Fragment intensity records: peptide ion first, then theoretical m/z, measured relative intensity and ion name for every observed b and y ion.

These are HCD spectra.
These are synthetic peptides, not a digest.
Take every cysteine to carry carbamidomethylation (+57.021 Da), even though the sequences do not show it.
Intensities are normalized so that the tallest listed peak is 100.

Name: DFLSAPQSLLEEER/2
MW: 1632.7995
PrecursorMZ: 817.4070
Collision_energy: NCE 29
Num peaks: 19
175.119 2 y1
263.103 33 b2
304.162 3 y2
376.187 11 b3
433.204 3 y3
463.219 5 b4
534.256 3 b5
550.783 24 y9 2+
562.247 5 y4
586.301 4 y10 2+
675.331 7 y5
686.359 1 y12 2+
788.415 3 y6
875.447 10 y7
1003.505 4 y8
1100.558 100 y9
1171.595 16 y10
1258.627 27 y11
1371.711 3 y12

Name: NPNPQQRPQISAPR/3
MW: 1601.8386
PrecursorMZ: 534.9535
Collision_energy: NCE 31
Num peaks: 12
212.103 14 b2
326.146 3 b3
384.722 2 y7 2+
430.241 3 y4
462.772 6 y8 2+
526.802 11 y9 2+
543.325 2 y5
590.831 6 y10 2+
639.357 100 y11 2+
696.379 15 y12 2+
744.905 2 y13 2+
768.436 3 y7

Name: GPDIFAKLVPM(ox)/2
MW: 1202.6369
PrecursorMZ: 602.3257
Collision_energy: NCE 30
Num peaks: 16
155.081 3 b2
166.053 6 y1
263.106 100 y2
270.108 25 b3
362.174 3 y3
383.193 6 b4
530.261 2 b5
601.298 3 b6
603.353 7 y5
674.391 8 y6
729.393 2 b7
821.459 13 y7
842.477 7 b8
934.543 2 y8
941.545 28 b9
1049.570 2 y9

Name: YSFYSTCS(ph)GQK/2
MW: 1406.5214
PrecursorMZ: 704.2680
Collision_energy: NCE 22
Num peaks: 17
147.113 10 y1
251.103 34 b2
332.193 7 y3
398.171 30 b3
499.191 4 y4
505.686 5 y8 2+
561.234 25 b4
579.220 55 y9 2+
622.736 8 y10 2+
648.266 8 b5
659.222 11 y5
749.314 15 b6
760.270 26 y6
847.302 100 y7
1010.365 60 y8
1157.433 36 y9
1244.465 17 y10

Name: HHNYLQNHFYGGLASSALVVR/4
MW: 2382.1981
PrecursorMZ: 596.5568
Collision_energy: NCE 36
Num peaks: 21
175.119 47 y1
274.187 23 y2
275.125 34 b2
373.256 62 y3
454.212 9 b7 2+
486.340 92 y4
522.742 52 b8 2+
552.231 7 b4
557.377 54 y5
596.276 49 b9 2+
644.409 45 y6
677.807 9 b10 2+
706.318 25 b11 2+
731.441 52 y7
734.829 100 b12 2+
791.371 36 b13 2+
793.374 8 b6
802.478 22 y8
826.889 6 b14 2+
907.417 24 b7
1044.476 6 b8